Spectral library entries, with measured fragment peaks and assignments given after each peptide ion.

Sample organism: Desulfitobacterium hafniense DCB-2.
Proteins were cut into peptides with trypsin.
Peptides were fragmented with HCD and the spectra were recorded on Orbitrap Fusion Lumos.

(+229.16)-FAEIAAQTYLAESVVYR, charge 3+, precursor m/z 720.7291
> 101.072 ... 7 Q immonium
> 110.072 ... 4
> 120.082 ... 6 F immonium
> 136.077 ... 53 Y immonium
> 143.083 ... 5 internal AA
> 157.135 ... 4 internal IA-CO
> 158.093 ... 8 y1-NH3
> 167.083 ... 6
> 175.120 ... 21 y1
> 178.251 ... 24
> 185.130 ... 6 internal IA
> 195.078 ... 7
> 200.104 ... 10 internal AQ
> 201.088 ... 6 internal AE
> 206.094 ... 4
> 212.104 ... 16
> 213.088 ... 6
> 230.172 ... 22 tag ion
> 235.146 ... 5 internal VY-CO
> 237.125 ... 13 internal TY-CO
> 249.161 ... 5
> 263.141 ... 4 internal VY
> 265.120 ... 7 internal TY
> 270.110 ... 7 internal AES-H2O
> 283.142 ... 15
> 288.121 ... 6 internal AES
> 298.142 ... 4
> 321.158 ... 14 y2-NH3
> 338.185 ... 11 y2
> 343.257 ... 4
> 345.707 ... 5
> 369.180 ... 6
> 376.278 ... 8
> 377.241 ... 12 b1
> 381.226 ... 17
> 387.190 ... 4 internal AESV
> 416.745 ... 5
> 420.227 ... 8 y3-NH3
> 437.254 ... 11 y3
> 448.279 ... 14 b2
> 522.293 ... 11
> 531.300 ... 7
> 536.323 ... 8 y4
> 549.328 ... 8 a3
> 577.323 ... 92 b3
> 623.355 ... 30 y5
> 659.400 ... 4
> 662.412 ... 10 a4
> 690.407 ... 86 b4
> 733.450 ... 6 a5
> 734.388 ... 5 y6-H2O
> 752.399 ... 28 y6
> 761.445 ... 100 b5
> 823.436 ... 74 y7
> 832.482 ... 62 b6
> 849.509 ... 5
> 936.521 ... 53 y8
> 960.542 ... 16 b7
> 1017.565 ... 5
> 1043.580 ... 20 b8-H2O
> 1061.589 ... 6 b8
> 1062.591 ... 6 b8 M+1
> 1099.584 ... 24 y9
> 1200.633 ... 20 y10
Confidence in the match: almost certain

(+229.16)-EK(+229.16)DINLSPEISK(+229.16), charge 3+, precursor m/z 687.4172
> 120.082 ... 32
> 133.044 ... 5
> 165.103 ... 14
> 175.120 ... 6
> 178.253 ... 10
> 185.093 ... 5 internal SP
> 199.109 ... 15 internal PE-CO
> 227.104 ... 34 internal PE
> 230.172 ... 62 tag ion
> 260.199 ... 7
> 276.136 ... 7
> 314.137 ... 6 internal SPE
> 331.220 ... 5 a1
> 340.189 ... 7 internal PEI
> 343.257 ... 8
> 359.216 ... 7 b1
> 376.279 ... 30 y1
> 380.263 ... 10
> 386.263 ... 10
> 415.755 ... 5
> 416.256 ... 100 b3 2+
> 442.327 ... 8
> 463.312 ... 63 y2
> 472.799 ... 16 b4 2+
> 486.296 ... 15
> 499.348 ... 14
> 507.309 ... 6
> 515.823 ... 23
> 529.821 ... 95 b5 2+
> 568.370 ... 7
> 572.365 ... 37
> 576.397 ... 44 y3
> 586.364 ... 30 b6 2+
> 615.881 ... 15
> 620.874 ... 17 b7-H2O 2+
> 629.879 ... 27 b7 2+
> 659.380 ... 14
> 673.379 ... 9
> 676.386 ... 6
> 677.384 ... 6
> 705.440 ... 26 y4
> 742.927 ... 8 b9 2+
> 772.465 ... 7
> 781.887 ... 5
> 802.493 ... 97 y5
> 831.505 ... 26 b3
> 876.426 ... 8
> 882.917 ... 5
> 889.526 ... 29 y6
> 900.509 ... 7
> 903.514 ... 6
> 904.513 ... 6
> 944.589 ... 6 b4
> 951.560 ... 7
> 952.059 ... 15
> 1002.609 ... 7 y7
> 1058.632 ... 28 b5
> 1101.625 ... 5
> 1143.723 ... 7 a6
> 1171.718 ... 10 b6
> 1229.740 ... 6 y9
> 1230.749 ... 9 a7
> 1240.738 ... 5 b7-H2O
> 1258.750 ... 9 b7
Confidence in the match: almost certain

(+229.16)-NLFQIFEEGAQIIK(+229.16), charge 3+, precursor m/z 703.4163
> 101.072 ... 11 Q immonium
> 120.082 ... 52 F immonium
> 178.249 ... 9
> 178.256 ... 11
> 187.072 ... 3 internal EG
> 196.145 ... 3
> 197.130 ... 6
> 200.104 ... 5 internal AQ
> 214.156 ... 6 internal QI-CO
> 230.172 ... 18 tag ion
> 231.099 ... 2 internal EE-CO
> 233.166 ... 4 internal LF-CO
> 241.083 ... 7 internal EE-H2O
> 242.151 ... 2 internal QI
> 249.125 ... 9 internal FE-CO
> 257.126 ... 7 internal GAQ
> 259.094 ... 4 internal EE
> 261.162 ... 3 internal LF
> 277.120 ... 16 internal FE
> 298.105 ... 5 internal EEG-H2O
> 302.688 ... 4
> 316.117 ... 5 internal EEG
> 344.216 ... 13 b1
> 359.252 ... 3 y1-NH3
> 366.719 ... 11
> 376.279 ... 58 y1
> 386.170 ... 2 internal EGAQ
> 390.206 ... 3 internal IFE
> 406.164 ... 4 internal FEE
> 423.262 ... 6
> 429.306 ... 6 a2
> 457.301 ... 31 b2
> 463.186 ... 2 internal FEEG
> 489.364 ... 95 y2
> 496.795 ... 3
> 561.319 ... 2
> 576.375 ... 4 a3
> 602.448 ... 33 y3
> 604.370 ... 41 b3
> 621.396 ... 5
> 712.496 ... 3 y4-H2O
> 713.481 ... 13 y4-NH3
> 730.508 ... 13 y4
> 731.429 ... 3
> 732.429 ... 100 b4
> 770.556 ... 2
> 784.517 ... 2 y5-NH3
> 801.544 ... 6 y5
> 817.519 ... 8 a5
> 845.514 ... 67 b5
> 858.566 ... 7 y6
> 964.591 ... 3 a6
> 965.589 ... 3 a6 M+1
> 988.613 ... 2
> 992.584 ... 16 b6
> 1117.656 ... 3
> 1121.626 ... 13 b7
> 1250.671 ... 4 b8
> 1251.676 ... 5 b8 M+1
> 1307.691 ... 4 b9
> 1308.693 ... 5 b9 M+1
> 1378.730 ... 2 b10
> 1379.736 ... 3 b10 M+1
> 1874.253 ... 2
Confidence in the match: almost certain